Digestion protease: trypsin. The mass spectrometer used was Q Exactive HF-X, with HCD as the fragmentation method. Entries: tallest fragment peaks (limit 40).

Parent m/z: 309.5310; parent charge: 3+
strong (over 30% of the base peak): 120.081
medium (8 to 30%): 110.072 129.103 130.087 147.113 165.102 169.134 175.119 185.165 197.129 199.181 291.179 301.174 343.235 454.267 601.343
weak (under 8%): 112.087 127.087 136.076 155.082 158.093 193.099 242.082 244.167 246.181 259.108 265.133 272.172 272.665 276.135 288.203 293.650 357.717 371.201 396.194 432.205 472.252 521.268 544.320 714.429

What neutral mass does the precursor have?
In daltons, 925.571, from (m/z − 1.00728) × 3.

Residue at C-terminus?
Arginine [R].

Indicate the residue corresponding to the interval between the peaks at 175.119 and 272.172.
Measured gap 97.053 versus residue mass 97.053: a match to proline (P).

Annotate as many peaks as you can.
imm R-NH3 112.087
y1-NH3 158.093
y1 175.119
a2 185.165
y2 272.172
y5++ 272.665
y6++ 301.174
y7++ 357.717
y5 544.320
y6 601.343
y7 714.429

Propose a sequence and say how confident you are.
VILGGSKPR
Confidence in the match: 99%

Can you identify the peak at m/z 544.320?
The peak at m/z 544.320 is assigned to y5, which represents the last 5 residues (GSKPR), charge 1+.